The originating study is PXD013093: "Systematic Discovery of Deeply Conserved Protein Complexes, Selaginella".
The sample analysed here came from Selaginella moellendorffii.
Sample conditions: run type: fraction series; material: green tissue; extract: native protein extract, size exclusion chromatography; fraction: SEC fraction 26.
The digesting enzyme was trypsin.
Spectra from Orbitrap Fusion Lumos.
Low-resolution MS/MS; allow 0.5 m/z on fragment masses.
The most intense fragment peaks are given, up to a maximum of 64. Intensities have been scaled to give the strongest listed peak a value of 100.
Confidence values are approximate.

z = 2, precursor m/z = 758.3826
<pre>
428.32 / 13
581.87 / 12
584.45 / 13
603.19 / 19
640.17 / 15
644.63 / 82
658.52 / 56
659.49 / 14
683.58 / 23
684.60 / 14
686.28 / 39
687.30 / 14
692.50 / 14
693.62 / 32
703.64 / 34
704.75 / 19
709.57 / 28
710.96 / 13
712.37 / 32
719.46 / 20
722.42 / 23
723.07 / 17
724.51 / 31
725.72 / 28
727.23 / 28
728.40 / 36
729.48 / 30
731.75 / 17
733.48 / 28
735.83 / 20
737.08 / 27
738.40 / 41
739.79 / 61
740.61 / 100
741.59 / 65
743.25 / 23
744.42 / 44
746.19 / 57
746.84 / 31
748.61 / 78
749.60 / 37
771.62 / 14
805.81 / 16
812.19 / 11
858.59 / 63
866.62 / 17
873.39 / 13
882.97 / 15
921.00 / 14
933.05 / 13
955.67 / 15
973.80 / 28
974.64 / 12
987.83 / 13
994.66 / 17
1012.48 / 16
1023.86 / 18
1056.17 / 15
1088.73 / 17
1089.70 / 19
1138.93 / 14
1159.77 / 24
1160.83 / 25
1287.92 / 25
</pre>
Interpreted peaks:
ion	m/z
y12 2+	644.63
y8	858.59
y6	658.52
y12	1287.92
y11	1159.77
y10	1088.73
b10-H2O	994.66
y9-H2O	955.67
y6 isotope	659.49
y7	771.62
b4	428.32
y5-NH3	584.45
Best hit: VEKADDSIGPEVEK - 99%
Modified residues: none
Elemental formula: C64H106N16O26
Theoretical neutral mass: 1514.7464 Da
Error: +2.8 ppm
Share of listed intensity explained: 20%
Bonds covered: 6 of 13
Measured neutral mass: 1514.751 Da
Cleavage: one end was not made by the enzyme
Order taken from the database: V1-E2, G9-K14